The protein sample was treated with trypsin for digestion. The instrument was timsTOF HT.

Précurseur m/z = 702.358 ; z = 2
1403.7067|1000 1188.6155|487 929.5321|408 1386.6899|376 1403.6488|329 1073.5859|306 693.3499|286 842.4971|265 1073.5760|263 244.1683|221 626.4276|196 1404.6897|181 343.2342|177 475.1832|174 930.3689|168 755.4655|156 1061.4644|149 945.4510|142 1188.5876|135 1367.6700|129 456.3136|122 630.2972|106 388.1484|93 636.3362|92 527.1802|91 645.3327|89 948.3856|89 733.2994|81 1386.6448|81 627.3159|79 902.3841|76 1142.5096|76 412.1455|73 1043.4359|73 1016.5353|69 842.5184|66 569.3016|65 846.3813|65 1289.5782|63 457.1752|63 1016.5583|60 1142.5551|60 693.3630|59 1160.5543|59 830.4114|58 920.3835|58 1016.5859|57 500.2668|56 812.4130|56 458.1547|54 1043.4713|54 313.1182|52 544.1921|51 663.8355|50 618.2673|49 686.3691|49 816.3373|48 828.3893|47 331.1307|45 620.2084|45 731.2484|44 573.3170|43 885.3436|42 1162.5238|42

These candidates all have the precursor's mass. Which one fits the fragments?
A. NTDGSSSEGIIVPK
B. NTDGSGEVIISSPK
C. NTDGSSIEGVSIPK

A.

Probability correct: 99%
Annotated peaks:
* 1403.7067 = p
* 1188.6155 = y12
* 929.5321 = y9
* 1073.5859 = y11
* 693.3499 = p-18^2
* 842.4971 = y8
* 244.1683 = y2
* 626.4276 = y6
* 343.2342 = y3
* 475.1832 = b5
* 930.3689 = b10-18
* 755.4655 = y7
* 1061.4644 = b11
* 456.3136 = y4
* 388.1484 = b4
* 636.3362 = y13-18^2
* 645.3327 = y13^2
* 948.3856 = b10
* 457.1752 = b5-18
* 1016.5583 = y10
* 1142.5551 = b12-18
* 1160.5543 = b12
* 500.2668 = y10-17^2
* 458.1547 = b5-17
* 1043.4713 = b11-18
* 313.1182 = b3-18
* 544.1921 = b6-18
* 331.1307 = b3